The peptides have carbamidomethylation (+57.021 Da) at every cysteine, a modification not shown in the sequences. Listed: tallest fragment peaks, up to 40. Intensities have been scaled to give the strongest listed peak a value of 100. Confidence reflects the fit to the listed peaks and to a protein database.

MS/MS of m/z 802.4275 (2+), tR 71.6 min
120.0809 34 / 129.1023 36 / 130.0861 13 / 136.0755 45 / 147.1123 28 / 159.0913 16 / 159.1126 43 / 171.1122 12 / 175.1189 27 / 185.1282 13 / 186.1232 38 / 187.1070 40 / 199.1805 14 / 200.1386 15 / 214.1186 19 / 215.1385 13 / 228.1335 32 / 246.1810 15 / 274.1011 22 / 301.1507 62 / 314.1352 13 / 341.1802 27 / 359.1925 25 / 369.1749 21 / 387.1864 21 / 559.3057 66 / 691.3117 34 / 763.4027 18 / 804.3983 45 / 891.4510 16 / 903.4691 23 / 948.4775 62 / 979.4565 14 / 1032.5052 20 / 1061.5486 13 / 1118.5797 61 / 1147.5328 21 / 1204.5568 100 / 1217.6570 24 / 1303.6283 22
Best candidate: ESGLVGLGGAGFPTDVK (probable, 90%)
Elemental formula: C71H114N18O24
Theoretical neutral mass: 1602.8253 Da
Mass error: +9.4 ppm
Share of listed intensity explained: 44%
Bond coverage: 10 of 16
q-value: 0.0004
Fragment ions: {"147.11": "y1 +K", "246.18": "y2 +V", "559.31": "y5 +PTD", "763.40": "y7 +GF", "891.45": "y9 +GA", "948.48": "y10 +G", "1061.55": "y11 +L", "1118.58": "y12 +G", "1217.66": "y13 +V", "274.10": "b3 +ESG", "387.19": "b4 +L", "129.10": "y1-H2O", "130.09": "y1-NH3", "369.17": "b4-H2O", "359.19": "a4", "228.13": "internal GLG", "314.14": "internal PTD", "120.08": "imm. F"}

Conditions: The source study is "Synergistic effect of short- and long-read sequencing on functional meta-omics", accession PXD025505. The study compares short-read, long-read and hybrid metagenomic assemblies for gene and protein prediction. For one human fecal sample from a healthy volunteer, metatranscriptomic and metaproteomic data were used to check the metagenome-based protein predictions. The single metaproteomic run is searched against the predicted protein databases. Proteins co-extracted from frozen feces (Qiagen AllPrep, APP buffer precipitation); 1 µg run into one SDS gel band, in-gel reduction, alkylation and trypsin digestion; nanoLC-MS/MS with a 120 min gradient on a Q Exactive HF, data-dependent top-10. enzyme=trypsin. Analysis was carried out on Q Exactive HF.